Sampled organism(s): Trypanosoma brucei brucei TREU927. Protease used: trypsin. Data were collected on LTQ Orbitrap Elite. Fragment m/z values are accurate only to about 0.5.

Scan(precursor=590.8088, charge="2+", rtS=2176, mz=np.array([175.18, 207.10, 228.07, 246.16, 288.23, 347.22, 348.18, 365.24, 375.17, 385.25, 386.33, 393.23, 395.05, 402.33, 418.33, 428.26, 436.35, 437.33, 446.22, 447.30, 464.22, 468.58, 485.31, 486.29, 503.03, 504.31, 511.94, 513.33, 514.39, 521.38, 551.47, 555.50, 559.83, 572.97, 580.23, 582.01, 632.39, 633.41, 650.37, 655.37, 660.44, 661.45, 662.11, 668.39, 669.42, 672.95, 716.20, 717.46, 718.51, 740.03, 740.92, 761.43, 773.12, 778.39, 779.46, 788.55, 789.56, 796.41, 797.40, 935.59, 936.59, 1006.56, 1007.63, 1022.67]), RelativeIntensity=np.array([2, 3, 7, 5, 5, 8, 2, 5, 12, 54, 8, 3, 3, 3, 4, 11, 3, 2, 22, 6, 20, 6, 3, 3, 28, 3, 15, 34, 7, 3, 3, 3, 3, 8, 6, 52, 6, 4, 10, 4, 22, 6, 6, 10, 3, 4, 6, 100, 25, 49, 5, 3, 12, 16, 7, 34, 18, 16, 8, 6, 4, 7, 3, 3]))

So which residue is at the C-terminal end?
R (arginine).

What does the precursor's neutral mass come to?
1179.603 Da, which is the difference m/z − 1.00728 multiplied by 2.

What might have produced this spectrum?
TGSFAGFQPLR
Conf.: 99%
Could also be: none

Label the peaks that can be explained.
y1 at 175.18, b3-H2O at 228.07, b3 at 246.16, y2 at 288.23, a4 at 365.24, b4-H2O at 375.17, y3 at 385.25, y3 iso1 at 386.33, b4 at 393.23, b5-H2O at 446.22, b5-H2O iso1 at 447.30, b5 at 464.22, y9-H2O²⁺ at 503.03, y9²⁺ at 511.94, y4 at 513.33, y4 iso1 at 514.39, b6 at 521.38, prec-H2O²⁺ at 582.01, b7-H2O at 650.37, y5 at 660.44, y5 iso1 at 661.45, b7 at 668.39, b7 iso1 at 669.42, y6 at 717.46, y6 iso1 at 718.51, b8-H2O at 778.39, y7 at 788.55, y7 iso1 at 789.56, b8 at 796.41, b8 iso1 at 797.40, y8 at 935.59, y8 iso1 at 936.59, b10 at 1006.56, b10 iso1 at 1007.63, y9 at 1022.67